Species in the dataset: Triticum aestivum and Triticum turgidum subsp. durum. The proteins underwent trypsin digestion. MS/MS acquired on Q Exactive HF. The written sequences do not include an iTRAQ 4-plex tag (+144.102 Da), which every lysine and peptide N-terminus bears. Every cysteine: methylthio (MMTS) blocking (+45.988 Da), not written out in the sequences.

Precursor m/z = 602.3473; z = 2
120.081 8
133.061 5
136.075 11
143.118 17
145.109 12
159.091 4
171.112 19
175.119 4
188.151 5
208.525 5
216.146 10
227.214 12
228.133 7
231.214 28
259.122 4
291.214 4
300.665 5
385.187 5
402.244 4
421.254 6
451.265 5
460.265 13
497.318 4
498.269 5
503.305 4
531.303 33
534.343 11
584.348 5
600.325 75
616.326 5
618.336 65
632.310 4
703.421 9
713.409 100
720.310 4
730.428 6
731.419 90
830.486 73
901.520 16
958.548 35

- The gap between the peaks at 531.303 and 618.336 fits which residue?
  The difference is 87.033, which corresponds to serine (S), residue mass 87.032.

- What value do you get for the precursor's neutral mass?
  It is 1202.680 Da, since (m/z − 1.00728) × 2 gives that value.

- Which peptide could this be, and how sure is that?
  - APFASIVAGIGG - 0.99

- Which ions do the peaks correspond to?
  713.409 b6-H2O+; 731.419 b6+; 600.325 b5-H2O+; 830.486 b7+; 618.336 b5+; 958.548 b9+; 531.303 b4+; 171.112 VA internal; 143.118 VA-CO internal; 901.520 b8+; 460.265 b3+; 145.109 tag ion; 216.146 b1+; 703.421 a6+; 120.081 immonium F; 228.133 y3-H2O+; 188.151 a1+; 133.061 y2+; 503.305 a4+

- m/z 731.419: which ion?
  Assignment for m/z 731.419: b6+, i.e. the first 6 residues (APFASI), charge 1+.

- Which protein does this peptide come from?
  Gamma-gliadin (P08453, Triticum aestivum), residues 315 to 326 (not unique: other genes encoding it, 77).